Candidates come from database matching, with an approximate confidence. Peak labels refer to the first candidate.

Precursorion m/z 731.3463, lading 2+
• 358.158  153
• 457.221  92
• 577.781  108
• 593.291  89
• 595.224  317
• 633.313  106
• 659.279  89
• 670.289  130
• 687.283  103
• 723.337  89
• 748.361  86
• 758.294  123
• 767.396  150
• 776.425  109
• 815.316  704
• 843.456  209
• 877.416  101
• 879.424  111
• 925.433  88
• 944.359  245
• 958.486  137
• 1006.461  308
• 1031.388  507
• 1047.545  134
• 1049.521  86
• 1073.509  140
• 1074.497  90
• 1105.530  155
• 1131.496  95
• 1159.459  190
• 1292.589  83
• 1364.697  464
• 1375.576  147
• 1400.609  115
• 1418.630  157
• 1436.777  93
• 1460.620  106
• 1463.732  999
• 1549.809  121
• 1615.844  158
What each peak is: 633.313 (y5); 843.456 (y7 +IP); 958.486 (y8 +D); 1073.509 (y9 +D)
Possible sequences:
#1 AVSMDDIPIEDTR, 90%
Molecular formula: C60H100N16O24S; Calculated monoisotopic mass: 1460.6817 Da; Precursor mass error: -2.5 ppm; Matched intensity: 8%; Organism: Mus musculus; Measured neutral mass: 1460.678 Da; Order not shown by the fragments: A1-M4, I7-P8, I9-R13

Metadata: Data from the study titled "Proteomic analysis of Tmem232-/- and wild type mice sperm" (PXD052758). Sample: Mus musculus. Experimental condition: material: sperm from caudal epididymis; time: 8 weeks old; multiplexed genotypes: Tmem232 knockout and wild type. Enzymatic digestion was performed using trypsin. What were the spectra measured on? timsTOF Pro. Multiply charged fragments may be listed at their singly charged m/z, since the data were charge-deconvoluted.